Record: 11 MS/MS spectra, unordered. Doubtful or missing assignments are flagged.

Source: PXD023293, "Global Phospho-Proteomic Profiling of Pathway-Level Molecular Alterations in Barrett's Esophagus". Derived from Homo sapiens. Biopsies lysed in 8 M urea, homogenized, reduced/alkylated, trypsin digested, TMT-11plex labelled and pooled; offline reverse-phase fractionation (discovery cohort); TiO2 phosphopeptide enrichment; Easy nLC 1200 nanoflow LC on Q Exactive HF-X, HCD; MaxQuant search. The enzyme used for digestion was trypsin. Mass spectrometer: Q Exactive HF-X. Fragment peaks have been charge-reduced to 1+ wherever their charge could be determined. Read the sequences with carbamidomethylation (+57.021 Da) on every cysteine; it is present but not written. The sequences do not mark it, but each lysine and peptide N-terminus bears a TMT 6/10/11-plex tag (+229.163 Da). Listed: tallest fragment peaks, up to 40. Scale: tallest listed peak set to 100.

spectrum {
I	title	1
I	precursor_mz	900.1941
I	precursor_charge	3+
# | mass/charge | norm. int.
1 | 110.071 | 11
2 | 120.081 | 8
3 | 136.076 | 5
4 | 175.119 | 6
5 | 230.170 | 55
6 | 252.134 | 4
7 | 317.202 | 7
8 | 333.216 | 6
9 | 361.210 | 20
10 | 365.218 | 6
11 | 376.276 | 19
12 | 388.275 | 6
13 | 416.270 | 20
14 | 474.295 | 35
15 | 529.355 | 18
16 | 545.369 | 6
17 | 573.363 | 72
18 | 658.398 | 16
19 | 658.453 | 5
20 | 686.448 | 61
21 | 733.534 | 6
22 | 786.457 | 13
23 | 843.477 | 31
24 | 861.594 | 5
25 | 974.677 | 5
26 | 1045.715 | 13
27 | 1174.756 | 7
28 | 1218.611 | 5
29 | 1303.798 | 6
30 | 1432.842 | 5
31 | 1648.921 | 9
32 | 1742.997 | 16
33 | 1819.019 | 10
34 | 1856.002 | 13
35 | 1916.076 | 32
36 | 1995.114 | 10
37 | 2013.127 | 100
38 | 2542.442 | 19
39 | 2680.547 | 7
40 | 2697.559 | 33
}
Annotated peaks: y1 376.276, y2 733.534, y3 861.594, y4 974.677, y5 1045.715, y6 1174.756, y7 1303.798, y8 1432.842, y10 1648.921, y12 1819.019, y13 1916.076, y14 2013.127, b1 361.210, b2 474.295, b3 573.363, b4 686.448, y14-H2O 1995.114, a1 333.216, a3 545.369, a4 658.453, int. PPG 252.134, int. IPPG 365.218, tag ion 230.170
Interpretation: MLVIPPGLSEEEEALQKK
Match confidence: 99%

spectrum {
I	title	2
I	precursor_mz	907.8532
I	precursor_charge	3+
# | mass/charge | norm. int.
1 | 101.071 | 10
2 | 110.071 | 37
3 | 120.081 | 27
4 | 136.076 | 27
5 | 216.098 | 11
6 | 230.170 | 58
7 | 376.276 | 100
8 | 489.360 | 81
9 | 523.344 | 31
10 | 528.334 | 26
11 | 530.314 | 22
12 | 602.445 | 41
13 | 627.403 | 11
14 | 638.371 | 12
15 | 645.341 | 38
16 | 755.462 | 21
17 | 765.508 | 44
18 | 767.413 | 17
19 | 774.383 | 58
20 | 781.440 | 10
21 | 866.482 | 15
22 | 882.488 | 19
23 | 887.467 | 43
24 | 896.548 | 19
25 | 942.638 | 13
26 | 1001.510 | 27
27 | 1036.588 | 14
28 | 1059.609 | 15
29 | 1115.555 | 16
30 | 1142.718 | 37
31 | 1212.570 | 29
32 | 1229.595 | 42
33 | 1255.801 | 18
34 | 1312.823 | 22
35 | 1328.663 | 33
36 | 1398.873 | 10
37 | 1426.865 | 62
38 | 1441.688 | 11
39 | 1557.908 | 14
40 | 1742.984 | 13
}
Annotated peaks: y1 376.276, y2 523.344, y3 638.371, y4 767.413, y5 866.482, y7 1036.588, b4 942.638, b6 1142.718, b7 1255.801, b8 1312.823, b9 1426.865, b10 1557.908, b12 1742.984, a9 1398.873, imm. Q 101.071, imm. F 120.081, tag ion 230.170
Interpretation: LKLEAELGNMQGLVEDFK
Match confidence: 99%

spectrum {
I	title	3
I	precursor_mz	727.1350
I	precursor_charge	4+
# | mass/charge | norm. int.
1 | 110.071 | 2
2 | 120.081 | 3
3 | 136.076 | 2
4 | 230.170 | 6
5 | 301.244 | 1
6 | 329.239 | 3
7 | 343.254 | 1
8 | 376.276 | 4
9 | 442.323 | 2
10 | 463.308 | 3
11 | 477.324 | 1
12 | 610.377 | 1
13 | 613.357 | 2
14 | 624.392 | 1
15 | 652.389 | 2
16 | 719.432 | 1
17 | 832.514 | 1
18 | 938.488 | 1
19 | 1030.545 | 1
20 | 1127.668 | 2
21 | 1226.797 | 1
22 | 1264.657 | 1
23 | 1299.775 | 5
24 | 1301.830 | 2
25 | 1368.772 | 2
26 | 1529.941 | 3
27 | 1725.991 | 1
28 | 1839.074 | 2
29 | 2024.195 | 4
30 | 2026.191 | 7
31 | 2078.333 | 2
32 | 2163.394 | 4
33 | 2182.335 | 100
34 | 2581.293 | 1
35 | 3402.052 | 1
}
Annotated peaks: y1 376.276, imm. F 120.081, imm. Y 136.076, tag ion 230.170
Interpretation: AVTGYTDPYTGQQISLFQAMQK
Match confidence: 60%

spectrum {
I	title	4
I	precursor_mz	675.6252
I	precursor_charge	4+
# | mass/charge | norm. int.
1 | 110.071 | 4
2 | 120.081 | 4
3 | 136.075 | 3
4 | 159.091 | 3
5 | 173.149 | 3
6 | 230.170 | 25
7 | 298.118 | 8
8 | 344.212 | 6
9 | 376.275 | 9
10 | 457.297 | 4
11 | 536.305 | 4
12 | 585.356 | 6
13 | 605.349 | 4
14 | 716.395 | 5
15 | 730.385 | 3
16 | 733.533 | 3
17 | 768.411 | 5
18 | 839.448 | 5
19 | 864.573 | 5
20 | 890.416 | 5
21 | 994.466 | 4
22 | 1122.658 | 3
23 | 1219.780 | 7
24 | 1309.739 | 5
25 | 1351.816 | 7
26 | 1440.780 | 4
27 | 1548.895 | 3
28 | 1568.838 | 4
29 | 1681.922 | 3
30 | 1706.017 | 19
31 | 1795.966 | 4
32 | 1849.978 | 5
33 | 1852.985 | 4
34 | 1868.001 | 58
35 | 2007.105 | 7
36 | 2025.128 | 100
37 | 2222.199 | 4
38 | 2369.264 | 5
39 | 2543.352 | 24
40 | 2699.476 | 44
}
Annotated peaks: y1 376.275, y2 733.533, y6 1219.780, y10 1706.017, y16 2222.199, y17 2369.264, b8 994.466, p 2699.476, imm. F 120.081, tag ion 230.170
Interpretation: TFGSGEADCGLRPLFEKK
Match confidence: 90%

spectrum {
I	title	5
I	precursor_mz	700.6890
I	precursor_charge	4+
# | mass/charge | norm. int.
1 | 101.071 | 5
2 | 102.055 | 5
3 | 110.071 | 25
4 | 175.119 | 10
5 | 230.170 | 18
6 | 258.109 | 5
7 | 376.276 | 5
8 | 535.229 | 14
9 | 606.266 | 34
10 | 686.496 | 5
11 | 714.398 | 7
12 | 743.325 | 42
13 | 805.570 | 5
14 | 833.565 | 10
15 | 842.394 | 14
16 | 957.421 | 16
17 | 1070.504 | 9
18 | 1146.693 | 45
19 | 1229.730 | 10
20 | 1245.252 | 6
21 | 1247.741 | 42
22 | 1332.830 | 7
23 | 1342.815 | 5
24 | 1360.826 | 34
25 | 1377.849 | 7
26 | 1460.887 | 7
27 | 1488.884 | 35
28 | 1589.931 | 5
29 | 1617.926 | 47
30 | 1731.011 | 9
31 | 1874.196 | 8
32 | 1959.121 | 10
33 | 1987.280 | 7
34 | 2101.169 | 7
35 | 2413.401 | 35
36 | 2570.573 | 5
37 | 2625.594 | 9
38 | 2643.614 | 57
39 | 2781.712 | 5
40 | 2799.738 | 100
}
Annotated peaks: y1 376.276, y10 1874.196, y11 1987.280, b4 714.398, p 2799.738, imm. Q 101.071, imm. E 102.055, tag ion 230.170
Interpretation: NLQEVLGEEKLKEILK
Match confidence: 90%

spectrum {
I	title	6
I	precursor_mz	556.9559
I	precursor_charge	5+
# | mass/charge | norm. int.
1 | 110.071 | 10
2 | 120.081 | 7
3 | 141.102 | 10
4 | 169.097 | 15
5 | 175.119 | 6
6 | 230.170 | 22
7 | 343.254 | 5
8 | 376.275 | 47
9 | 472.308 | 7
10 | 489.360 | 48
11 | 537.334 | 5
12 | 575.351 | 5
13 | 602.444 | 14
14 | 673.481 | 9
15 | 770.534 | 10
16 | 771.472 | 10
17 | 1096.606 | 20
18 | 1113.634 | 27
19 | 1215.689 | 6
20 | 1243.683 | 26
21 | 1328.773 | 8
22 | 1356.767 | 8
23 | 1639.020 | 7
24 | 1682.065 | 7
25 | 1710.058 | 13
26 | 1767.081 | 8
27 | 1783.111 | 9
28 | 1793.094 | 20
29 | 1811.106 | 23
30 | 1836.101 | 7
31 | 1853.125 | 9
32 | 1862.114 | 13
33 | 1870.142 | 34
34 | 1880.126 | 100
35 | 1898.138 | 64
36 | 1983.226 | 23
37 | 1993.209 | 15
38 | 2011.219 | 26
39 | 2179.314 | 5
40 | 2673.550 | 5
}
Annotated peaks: y1 376.275, y2 489.360, y3 602.444, y4 673.481, y5 770.534, b3 537.334, b11 1639.020, b12 1710.058, b13 1811.106, b14 1898.138, b15 2011.219, b17 2179.314, b13-H2O 1793.094, b14-H2O 1880.126, b15-H2O 1993.209, a12 1682.065, a13 1783.111, a14 1870.142, a15 1983.226, int. PA-CO 141.102, int. PA 169.097, imm. H 110.071, tag ion 230.170
Interpretation: VAHPIRPKPPSATSIPAILK
Match confidence: 99%

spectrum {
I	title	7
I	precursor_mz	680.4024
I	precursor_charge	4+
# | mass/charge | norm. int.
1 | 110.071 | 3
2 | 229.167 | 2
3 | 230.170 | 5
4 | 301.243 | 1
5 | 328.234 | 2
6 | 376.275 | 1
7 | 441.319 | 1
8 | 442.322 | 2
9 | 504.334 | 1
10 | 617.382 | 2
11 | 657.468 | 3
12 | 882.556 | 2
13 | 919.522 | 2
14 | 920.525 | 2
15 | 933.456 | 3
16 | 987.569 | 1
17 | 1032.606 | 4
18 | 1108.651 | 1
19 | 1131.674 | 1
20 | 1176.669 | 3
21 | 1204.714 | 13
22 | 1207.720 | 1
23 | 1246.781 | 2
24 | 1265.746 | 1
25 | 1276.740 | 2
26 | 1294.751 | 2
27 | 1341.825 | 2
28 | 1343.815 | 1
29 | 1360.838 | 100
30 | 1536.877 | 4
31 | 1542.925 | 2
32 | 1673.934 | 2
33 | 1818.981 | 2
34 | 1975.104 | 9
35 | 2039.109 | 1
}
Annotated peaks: y1 376.275, y4 617.382, y10 1542.925, b6 1176.669, tag ion 230.170
Interpretation: MKLTEDPEKQTLPGSK
Match confidence: 60%

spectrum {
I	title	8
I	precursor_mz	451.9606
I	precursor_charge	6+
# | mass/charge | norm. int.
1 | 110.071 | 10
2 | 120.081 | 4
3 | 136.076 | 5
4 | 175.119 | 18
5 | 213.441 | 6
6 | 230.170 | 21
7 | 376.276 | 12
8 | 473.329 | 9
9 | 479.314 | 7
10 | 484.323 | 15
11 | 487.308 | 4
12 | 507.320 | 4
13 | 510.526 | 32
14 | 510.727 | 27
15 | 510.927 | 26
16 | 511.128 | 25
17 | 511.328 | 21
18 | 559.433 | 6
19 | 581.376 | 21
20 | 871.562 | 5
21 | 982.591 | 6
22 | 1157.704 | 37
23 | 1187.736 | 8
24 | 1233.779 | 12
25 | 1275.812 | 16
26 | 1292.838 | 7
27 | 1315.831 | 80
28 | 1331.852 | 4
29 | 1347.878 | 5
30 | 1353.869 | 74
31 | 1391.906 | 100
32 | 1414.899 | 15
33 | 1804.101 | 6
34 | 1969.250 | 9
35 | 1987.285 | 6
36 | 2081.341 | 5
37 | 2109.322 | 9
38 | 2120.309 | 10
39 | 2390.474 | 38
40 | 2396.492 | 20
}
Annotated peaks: y1 175.119, y4 484.323, y5 581.376, y9 1292.838, y10 1391.906, y16 2120.309, b7 1315.831, b8 1414.899, y9-NH3 1275.812, b12-NH3 2109.322, a1 559.433, p²⁺ 1353.869, tag ion 230.170
Interpretation: KAAGKGDVPTKRPPVLR
Match confidence: 90%

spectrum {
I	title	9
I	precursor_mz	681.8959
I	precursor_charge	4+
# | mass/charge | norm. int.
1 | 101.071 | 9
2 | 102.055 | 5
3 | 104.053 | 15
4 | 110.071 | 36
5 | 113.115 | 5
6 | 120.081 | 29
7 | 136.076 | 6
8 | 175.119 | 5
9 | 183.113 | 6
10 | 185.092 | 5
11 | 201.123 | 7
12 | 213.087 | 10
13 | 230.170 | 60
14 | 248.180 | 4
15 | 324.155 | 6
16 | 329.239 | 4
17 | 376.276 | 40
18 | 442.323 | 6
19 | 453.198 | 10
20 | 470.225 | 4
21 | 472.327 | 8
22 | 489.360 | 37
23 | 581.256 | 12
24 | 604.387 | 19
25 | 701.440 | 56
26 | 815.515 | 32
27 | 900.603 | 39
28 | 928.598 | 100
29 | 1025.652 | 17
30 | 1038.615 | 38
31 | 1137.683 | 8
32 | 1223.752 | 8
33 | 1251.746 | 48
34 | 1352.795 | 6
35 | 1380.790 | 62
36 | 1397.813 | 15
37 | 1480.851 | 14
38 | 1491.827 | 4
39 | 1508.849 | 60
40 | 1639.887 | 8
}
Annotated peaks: y1 376.276, y2 489.360, y3 604.387, y4 701.440, b3 815.515, b4 928.598, b5 1025.652, b7 1251.746, b8 1380.790, b9 1508.849, b10 1639.887, b9-NH3 1491.827, a4 900.603, a7 1223.752, a8 1352.795, a9 1480.851, int. IS-H2O 183.113, int. PD-CO 185.092, int. IS 201.123, int. PD 213.087, int. PPE 324.155, int. PPEE 453.198, int. PPEEQ 581.256, imm. Q 101.071, imm. E 102.055, imm. M 104.053, tag ion 230.170
Interpretation: NKNLPPEEQMISALPDIK
Match confidence: 99%

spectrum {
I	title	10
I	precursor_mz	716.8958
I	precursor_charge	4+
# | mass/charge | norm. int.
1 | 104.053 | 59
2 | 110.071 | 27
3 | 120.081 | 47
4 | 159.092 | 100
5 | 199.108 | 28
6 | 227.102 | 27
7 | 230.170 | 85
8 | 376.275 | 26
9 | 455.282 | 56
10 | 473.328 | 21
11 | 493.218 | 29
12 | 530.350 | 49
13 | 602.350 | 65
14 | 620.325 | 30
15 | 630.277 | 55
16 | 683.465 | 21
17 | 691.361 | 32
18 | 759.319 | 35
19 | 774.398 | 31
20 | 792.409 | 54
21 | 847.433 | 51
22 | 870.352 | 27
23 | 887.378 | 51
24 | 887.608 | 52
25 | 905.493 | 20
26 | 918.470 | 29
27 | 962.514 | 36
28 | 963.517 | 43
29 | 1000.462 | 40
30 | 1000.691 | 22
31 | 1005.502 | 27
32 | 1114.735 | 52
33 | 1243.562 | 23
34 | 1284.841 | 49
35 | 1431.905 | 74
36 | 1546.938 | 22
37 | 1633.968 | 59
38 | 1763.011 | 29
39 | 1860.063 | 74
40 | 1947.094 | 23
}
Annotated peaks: y1 376.275, y2 473.328, y3 530.350, y4 887.608, y5 1000.691, y6 1114.735, y8 1284.841, y9 1431.905, y10 1546.938, y11 1633.968, y12 1763.011, y13 1860.063, y14 1947.094, b3 455.282, b4 602.350, b6 847.433, b7 918.470, b8 1005.502, int. PE-CO 199.108, int. PE 227.102, imm. M 104.053, imm. F 120.081, tag ion 230.170
Interpretation: GPAFNMASPESDFGINLKGPK
Match confidence: 99%

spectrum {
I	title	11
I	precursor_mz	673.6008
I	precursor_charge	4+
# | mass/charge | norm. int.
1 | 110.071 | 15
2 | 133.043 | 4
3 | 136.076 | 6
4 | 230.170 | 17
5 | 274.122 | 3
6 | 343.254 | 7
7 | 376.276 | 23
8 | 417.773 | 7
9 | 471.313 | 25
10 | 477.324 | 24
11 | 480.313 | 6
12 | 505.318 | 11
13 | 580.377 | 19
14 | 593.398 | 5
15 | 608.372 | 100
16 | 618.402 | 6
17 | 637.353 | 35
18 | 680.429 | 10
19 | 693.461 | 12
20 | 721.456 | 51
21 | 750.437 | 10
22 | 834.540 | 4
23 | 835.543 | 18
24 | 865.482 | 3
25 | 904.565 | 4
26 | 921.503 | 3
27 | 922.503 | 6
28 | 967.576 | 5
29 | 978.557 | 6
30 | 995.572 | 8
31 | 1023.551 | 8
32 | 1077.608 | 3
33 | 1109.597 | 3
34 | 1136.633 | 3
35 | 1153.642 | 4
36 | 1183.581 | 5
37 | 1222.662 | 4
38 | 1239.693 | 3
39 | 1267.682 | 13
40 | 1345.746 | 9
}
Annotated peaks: y1 376.276, y2 505.318, y3 618.402, b1 343.254, b2 480.313, b3 593.398, b4 680.429, b7 978.557, b8 1109.597, imm. H 110.071, imm. Y 136.076, tag ion 230.170
Interpretation: LHISPSNMTNQNTNEYLEK
Match confidence: 99%